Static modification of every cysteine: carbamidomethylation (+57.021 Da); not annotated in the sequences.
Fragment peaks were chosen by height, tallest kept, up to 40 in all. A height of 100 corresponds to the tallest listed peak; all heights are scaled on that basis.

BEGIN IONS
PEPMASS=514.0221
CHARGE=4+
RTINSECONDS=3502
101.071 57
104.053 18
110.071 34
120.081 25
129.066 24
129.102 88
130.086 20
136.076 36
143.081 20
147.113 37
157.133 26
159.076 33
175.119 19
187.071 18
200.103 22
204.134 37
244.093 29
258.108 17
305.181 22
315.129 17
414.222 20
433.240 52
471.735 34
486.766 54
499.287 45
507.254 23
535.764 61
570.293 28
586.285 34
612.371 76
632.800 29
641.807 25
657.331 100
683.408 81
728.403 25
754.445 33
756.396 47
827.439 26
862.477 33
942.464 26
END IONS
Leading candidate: KQIEIAAQTGADAVSHGATGK
Estimated confidence: near certain
PTMs: none | Mass error: -0.3 ppm | Bond coverage: 16 of 20 | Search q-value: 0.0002 | Order not shown by the fragments: K1-E4, G17-A18
Fragment ions: [(657.331, "y7"), (129.102, "y1-H2O"), (683.408, "b6"), (612.371, "b5"), (535.764, "y12 2+"), (101.071, "immonium Q"), (433.240, "y5"), (756.396, "y8"), (499.287, "b4"), (147.113, "y1"), (204.134, "y2"), (471.735, "y10 2+"), (586.285, "y13 2+"), (110.071, "immonium H"), (754.445, "b7"), (159.076, "internal TG"), (244.093, "internal GAD"), (570.293, "y6"), (942.464, "y10"), (827.439, "y9"), (641.807, "y14-NH3 2+"), (120.081, "b2-H2O 2+"), (129.066, "internal GA"), (507.254, "y11 2+"), (200.103, "internal AQ"), (305.181, "y3"), (130.086, "y1-NH3"), (414.222, "y9 2+"), (143.081, "internal AA"), (187.071, "internal AD"), (315.129, "internal GADA"), (258.108, "internal ADA")]

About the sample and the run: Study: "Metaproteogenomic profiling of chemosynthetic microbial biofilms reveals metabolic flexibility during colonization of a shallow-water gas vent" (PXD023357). Sample conditions: organism: microbial mat metagenome (Epsilon- and Gammaproteobacteria); material: filamentous microbial biofilm; setting: shallow-water marine gas vent, about 3 m depth; extract: total protein, Laemmli buffer and urea, in-gel trypsin digest; method: label-free nanoLC-MS/MS, C18, Q Exactive HF, data-dependent acquisition. The enzyme used for digestion was trypsin.